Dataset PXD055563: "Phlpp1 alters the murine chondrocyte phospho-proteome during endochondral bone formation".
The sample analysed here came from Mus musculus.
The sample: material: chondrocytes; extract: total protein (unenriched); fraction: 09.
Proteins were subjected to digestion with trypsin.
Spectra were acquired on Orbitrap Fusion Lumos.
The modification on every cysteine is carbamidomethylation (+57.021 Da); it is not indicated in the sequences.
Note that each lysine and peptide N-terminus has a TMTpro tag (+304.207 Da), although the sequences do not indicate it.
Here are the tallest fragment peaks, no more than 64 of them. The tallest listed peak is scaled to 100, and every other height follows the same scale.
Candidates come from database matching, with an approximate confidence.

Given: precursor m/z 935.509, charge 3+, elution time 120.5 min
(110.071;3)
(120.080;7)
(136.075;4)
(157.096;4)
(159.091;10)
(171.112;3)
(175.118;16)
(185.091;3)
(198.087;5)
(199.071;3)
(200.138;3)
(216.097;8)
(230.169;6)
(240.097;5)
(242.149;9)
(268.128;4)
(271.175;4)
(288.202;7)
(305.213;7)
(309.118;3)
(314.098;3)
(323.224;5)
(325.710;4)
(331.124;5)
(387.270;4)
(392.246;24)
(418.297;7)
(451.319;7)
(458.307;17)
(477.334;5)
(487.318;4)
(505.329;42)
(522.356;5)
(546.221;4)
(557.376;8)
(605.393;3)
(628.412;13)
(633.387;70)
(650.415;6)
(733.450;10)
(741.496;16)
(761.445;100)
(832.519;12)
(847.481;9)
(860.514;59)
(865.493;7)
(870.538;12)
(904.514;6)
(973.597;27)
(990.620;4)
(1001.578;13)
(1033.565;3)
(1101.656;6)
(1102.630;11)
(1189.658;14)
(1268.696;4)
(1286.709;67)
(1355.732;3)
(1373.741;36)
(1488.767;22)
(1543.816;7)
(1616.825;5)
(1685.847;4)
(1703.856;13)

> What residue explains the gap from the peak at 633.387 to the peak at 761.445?
The interval measures 128.058 and matches glutamine (Q), residue mass 128.059.

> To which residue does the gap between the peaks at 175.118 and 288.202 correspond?
gap=113.084; residue=leucine or isoleucine (L/I); residue mass=113.084

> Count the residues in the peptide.
Its length is 23 residues.

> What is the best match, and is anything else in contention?
SIQQVLQSQDSPSTMELAVAVLR
Match probability: 0.99

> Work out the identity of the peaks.
157.096 int SP-28; 171.112 int AV; 175.118 y1; 185.091 int SP; 198.087 int QS-18; 216.097 int QS; 242.149 int IQ; 271.175 y2-17; 288.202 y2; 305.213 intact tag; 331.124 int SQD; 387.270 y3; 392.246 b1; 458.307 y4; 477.334 a2; 487.318 b2-18; 505.329 b2; 546.221 int PSTME; 557.376 y5; 605.393 a3; 628.412 y6; 633.387 b3; 733.450 a4; 741.496 y7; 761.445 b4; 832.519 a5; 860.514 b5; 870.538 y8; 973.597 b6; 1001.578 y9; 1101.656 b7; 1102.630 y10; 1189.658 y11; 1268.696 y12-18; 1286.709 y12; 1355.732 y13-18; 1373.741 y13; 1488.767 y14; 1616.825 y15; 1685.847 b13-17; 1703.856 y16

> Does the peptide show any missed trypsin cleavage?
None were missed.

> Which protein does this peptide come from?
Proline-, glutamic acid- and leucine-rich protein 1 (Pelp1, Q9DBD5), residues 134 to 156.

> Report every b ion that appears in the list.
b1, b2, b3, b4, b5, b6 and b7.

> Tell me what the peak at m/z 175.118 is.
The peak at m/z 175.118 is y1: the last residue (R), charge 1+.